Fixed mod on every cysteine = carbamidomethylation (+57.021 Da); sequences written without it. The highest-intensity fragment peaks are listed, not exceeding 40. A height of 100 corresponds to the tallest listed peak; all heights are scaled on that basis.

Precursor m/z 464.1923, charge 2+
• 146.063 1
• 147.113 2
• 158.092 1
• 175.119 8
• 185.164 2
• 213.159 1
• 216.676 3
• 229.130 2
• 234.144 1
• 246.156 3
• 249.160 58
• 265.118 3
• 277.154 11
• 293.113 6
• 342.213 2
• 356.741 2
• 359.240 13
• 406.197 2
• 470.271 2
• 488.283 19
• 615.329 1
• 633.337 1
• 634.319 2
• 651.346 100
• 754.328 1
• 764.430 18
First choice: [+42.0106]-MEEFDSK [0.90]
Chemical formula: C39H58N8O16S; Precursor mass error: +1.0 ppm; Explained intensity: 2%; Bond coverage: 3 of 6; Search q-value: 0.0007; Source protein: Craniofacial development protein 2 (CFDP2, O02751); Residues: 1-7; Organism: Bos taurus; Order not fixed by the main ion series: E2-D5
What each peak is: 146.063 is a1 | 147.113 is y1 | 234.144 is y2 | 754.328 is y6
Probable second peptide in the scan: YLYEIAR (2+), giving 175.119 is y1 | 246.156 is y2 | 277.154 is b2 | 359.240 is y3 | 488.283 is y4 | 651.346 is y5 | 764.430 is y6

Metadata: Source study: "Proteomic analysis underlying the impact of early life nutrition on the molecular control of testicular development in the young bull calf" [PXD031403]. Organism: Bos taurus. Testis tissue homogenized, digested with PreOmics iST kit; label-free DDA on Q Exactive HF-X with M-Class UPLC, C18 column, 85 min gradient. Recorded for this sample: material: testes parenchyma. Digestion was done with trypsin. For these spectra the fragmentation method was HCD.